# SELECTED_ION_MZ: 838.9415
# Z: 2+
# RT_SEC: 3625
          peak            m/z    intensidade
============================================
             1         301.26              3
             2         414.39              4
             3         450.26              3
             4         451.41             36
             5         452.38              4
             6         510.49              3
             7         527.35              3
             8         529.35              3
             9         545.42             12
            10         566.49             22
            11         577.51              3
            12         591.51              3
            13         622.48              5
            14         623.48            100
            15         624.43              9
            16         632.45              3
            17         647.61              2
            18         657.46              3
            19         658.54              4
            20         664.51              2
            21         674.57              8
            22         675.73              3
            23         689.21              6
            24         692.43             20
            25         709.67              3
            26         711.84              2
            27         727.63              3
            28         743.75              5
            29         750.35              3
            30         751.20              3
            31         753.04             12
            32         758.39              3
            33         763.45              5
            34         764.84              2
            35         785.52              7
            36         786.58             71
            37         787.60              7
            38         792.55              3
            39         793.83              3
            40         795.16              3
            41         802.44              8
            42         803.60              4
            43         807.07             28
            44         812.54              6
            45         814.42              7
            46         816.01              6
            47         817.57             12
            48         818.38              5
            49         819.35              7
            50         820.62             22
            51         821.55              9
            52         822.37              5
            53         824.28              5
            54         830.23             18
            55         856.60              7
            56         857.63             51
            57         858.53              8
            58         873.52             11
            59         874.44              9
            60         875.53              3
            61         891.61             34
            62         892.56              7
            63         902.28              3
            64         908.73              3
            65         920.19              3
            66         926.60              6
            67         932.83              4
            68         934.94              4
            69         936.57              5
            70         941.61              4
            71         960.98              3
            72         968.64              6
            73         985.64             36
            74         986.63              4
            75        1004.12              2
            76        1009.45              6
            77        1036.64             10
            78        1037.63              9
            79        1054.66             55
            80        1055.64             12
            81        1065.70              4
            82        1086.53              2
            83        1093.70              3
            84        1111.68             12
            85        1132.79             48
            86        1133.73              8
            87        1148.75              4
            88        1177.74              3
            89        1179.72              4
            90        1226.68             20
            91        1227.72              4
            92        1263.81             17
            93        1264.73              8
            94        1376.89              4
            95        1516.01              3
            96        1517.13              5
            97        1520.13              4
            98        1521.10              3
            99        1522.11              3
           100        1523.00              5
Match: TAQIMFQAYGDK[+304.2071]
Match confidence: very strong
Modified residues: a TMTpro tag on K12
Backbone bonds with an ion: 10 of 11
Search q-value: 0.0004
Protein: Acetyl-CoA carboxylase 1 (ACACA, Q13085)
Position in protein: 1553-1564
Species: Homo sapiens
Measured neutral mass: 1675.868 Da
Order taken from the database: T1-A2
What each peak is:
b3 301.26
b4 414.39
y1 451.41
y1 M+1 452.38
b5-H2O 527.35
b5 545.42
y2 566.49
y3 623.48
y3 M+1 624.43
y8 2+ 632.45
a6 664.51
b6-H2O 674.57
b6-H2O M+1 675.73
b6 692.43
y10 2+ 753.04
y4 786.58
y4 M+1 787.60
a7 792.55
b7-H2O 802.44
b7 820.62
b7 M+1 821.55
precursor-H2O 2+ 830.23
y5 857.63
y5 M+1 858.53
b8-H2O 873.52
b8 891.61
b8 M+1 892.56
y6-NH3 968.64
y6 985.64
y6 M+1 986.63
b9-H2O 1036.64
b9 1054.66
b9 M+1 1055.64
b10-H2O 1093.70
b10 1111.68
y7 1132.79
y7 M+1 1133.73
b11 1226.68
b11 M+1 1227.72
y8 1263.81
y8 M+1 1264.73
y9 1376.89

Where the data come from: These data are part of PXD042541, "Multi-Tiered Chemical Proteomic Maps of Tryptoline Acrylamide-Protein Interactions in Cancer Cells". The sample was prepared from Homo sapiens. Protein cleavage by trypsin. These are CID spectra. Fragment masses are of low resolution, good to about 0.5 m/z.